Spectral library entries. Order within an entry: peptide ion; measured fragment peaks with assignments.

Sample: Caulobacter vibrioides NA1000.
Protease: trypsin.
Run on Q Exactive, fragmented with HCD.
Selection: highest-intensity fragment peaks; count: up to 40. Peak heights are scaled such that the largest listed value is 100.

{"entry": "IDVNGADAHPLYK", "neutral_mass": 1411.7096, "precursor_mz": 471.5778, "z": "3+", "peaks": [[101.0712,21],[102.0552,14],[110.0715,29,"immonium H"],[120.0808,50],[129.0657,12],[129.1022,47,"y1-H2O"],[130.0862,20,"y1-NH3"],[136.0616,8],[136.0755,19,"immonium Y"],[147.1125,23,"y1"],[157.0969,12],[171.0761,18],[175.1192,19],[183.1125,14],[187.1074,35],[189.0866,16],[201.1230,22,"a2"],[215.1016,8],[217.0813,22],[221.1281,100],[229.1176,26,"b2"],[249.1231,14],[310.1751,13,"y2"],[343.2079,26],[385.2183,13],[476.2364,10],[480.2675,22],[486.2477,8,"y9++"],[497.7514,11],[498.2441,12],[520.3122,37,"y4"],[543.2723,12,"y10++"],[549.7688,8],[569.3419,9],[595.2944,10],[755.4055,16],[843.4355,12,"y7"],[884.4496,8],[951.4644,9],[971.4945,11,"y9"]]}
How sure: very strong, 99%

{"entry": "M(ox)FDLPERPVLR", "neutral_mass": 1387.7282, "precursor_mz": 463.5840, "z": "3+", "peaks": [[110.0713,28],[111.1168,32],[112.0505,10],[112.0864,11,"immonium R-NH3"],[120.0806,47,"immonium F"],[129.1018,23],[130.0858,11],[136.0614,14],[136.0759,19],[147.1120,14],[159.0910,6],[167.0553,18],[175.1188,33,"y1"],[201.1234,6],[203.1161,4],[223.0625,18],[260.1952,6],[267.1147,11,"a2"],[299.0616,10],[303.0515,12],[341.0175,10],[359.0275,100],[361.0238,37],[387.1433,5],[425.2542,5,"y7-NH3++"],[429.0863,45],[431.0848,38],[433.7613,21,"y7++"],[442.2488,27,"precursor-CH4SO+++"],[442.5837,35,"precursor-CH4SO+++ iso1"],[445.2532,18],[490.2404,5],[490.3042,30,"y8++"],[544.3190,20],[547.8173,25,"y9++"],[604.2802,27],[621.3524,12,"y10++"],[626.3456,35],[1013.5410,19],[1013.7604,12]]}
How sure: very strong, 99%